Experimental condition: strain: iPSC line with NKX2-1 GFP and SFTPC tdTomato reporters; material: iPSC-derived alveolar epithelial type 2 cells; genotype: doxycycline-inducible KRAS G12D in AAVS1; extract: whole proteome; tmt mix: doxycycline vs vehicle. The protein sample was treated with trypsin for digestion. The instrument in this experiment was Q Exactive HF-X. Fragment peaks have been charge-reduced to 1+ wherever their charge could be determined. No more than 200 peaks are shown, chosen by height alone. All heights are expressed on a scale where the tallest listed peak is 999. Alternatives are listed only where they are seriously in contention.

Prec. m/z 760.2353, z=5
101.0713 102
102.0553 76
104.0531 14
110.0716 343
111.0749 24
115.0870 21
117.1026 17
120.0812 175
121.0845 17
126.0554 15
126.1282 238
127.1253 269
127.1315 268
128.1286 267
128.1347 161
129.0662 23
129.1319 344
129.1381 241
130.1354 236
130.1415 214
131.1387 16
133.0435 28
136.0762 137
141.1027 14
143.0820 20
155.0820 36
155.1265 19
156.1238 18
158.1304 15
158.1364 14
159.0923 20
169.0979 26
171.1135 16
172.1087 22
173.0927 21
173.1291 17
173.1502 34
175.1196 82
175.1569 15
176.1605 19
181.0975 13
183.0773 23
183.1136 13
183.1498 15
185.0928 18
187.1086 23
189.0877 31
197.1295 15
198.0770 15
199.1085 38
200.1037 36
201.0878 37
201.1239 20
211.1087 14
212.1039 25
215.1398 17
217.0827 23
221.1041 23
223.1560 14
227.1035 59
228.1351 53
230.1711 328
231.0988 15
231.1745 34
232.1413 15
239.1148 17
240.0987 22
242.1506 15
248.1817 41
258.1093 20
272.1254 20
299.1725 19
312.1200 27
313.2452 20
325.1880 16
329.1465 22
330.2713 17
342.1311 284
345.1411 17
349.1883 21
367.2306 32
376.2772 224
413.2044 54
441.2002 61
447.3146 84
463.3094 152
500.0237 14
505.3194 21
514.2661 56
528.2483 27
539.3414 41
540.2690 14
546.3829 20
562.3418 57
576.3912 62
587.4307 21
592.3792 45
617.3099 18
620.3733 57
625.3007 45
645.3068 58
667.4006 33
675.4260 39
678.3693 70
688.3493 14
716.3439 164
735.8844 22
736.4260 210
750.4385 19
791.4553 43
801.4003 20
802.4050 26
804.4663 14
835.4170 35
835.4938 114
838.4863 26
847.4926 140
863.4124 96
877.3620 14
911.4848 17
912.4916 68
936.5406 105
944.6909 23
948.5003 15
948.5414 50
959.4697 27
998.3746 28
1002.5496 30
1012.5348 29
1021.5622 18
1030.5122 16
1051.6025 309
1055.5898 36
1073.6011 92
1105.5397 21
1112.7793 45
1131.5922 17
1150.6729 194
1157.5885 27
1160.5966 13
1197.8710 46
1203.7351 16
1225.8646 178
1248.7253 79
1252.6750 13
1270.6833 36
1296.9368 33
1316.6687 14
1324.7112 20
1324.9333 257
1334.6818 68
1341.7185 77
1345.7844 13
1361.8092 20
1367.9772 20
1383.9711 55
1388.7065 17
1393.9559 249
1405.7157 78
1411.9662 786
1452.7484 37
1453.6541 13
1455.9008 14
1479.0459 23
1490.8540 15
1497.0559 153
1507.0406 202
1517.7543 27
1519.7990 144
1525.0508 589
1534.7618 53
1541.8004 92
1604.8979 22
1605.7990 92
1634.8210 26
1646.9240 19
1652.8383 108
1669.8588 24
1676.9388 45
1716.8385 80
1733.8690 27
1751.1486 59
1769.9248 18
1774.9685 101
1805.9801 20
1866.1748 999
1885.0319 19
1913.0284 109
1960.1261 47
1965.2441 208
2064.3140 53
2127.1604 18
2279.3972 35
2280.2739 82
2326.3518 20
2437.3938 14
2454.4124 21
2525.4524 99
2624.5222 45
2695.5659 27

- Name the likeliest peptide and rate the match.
  [+229.1629]-K[+229.1629]K[+229.1629]PALVSIPEDVVQAEAGGM[+15.9949]HTVC[+57.0215]LSK[+229.1629]
Assignment confidence: 99%

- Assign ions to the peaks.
  376.2772: y1; 463.3094: y2; 576.3912: y3; 736.4260: y4; 835.4938: y5; 936.5406: y6; 1073.6011: y7; 1334.6818: y10; 1405.7157: y11; 1534.7618: y12; 1605.7990: y13; 1733.8690: y14; 587.4307: b1; 944.6909: b2; 1112.7793: b4; 1225.8646: b5; 1324.9333: b6; 1411.9662: b7; 1525.0508: b8; 1751.1486: b10; 1866.1748: b11; 1965.2441: b12; 2064.3140: b13; 223.1560: y2-H2O(2+); 1055.5898: y7-H2O; 1270.6833: y10-CH4SO; 1316.6687: y10-H2O; 1341.7185: y11-CH4SO; 1541.8004: y13-CH4SO; 1669.8588: y14-CH4SO; 1716.8385: y14-NH3; 1393.9559: b7-H2O; 1507.0406: b8-H2O; 1197.8710: a5; 1296.9368: a6; 1383.9711: a7; 1497.0559: a8; 129.0662: int AG; 141.1027: int PA-CO; 169.0979: int PA; 172.1087: int QA-CO; 173.0927: int AE-CO; 173.1291: int SI-CO; 183.0773: int AE-H2O; 183.1136: int SI-H2O; 187.1086: int VS; 199.1085: int PE-CO; 200.1037: int QA; 201.0878: int AE; 201.1239: int SI; 221.1041: int HT-H2O; 227.1035: int PE; 228.1351: int VQ; 239.1148: int HT; 240.0987: int EAG-H2O; 258.1093: int EAG; 272.1254: int AEA; 299.1725: int VQA; 329.1465: int QAE; 342.1311: int PED; 441.2002: int PEDV; 540.2690: int PEDVV; 101.0713: immonium Q; 102.0553: immonium E; 104.0531: immonium M; 110.0716: immonium H; 133.0435: immonium C(cam); 230.1711: intact tag; 126.1282: reporter ion; 127.1253: reporter ion; 127.1315: reporter ion; 128.1286: reporter ion; 128.1347: reporter ion; 129.1319: reporter ion; 129.1381: reporter ion; 130.1354: reporter ion; 130.1415: reporter ion; 131.1387: reporter ion; 111.0749: immonium H isotope; 231.1745: intact tag isotope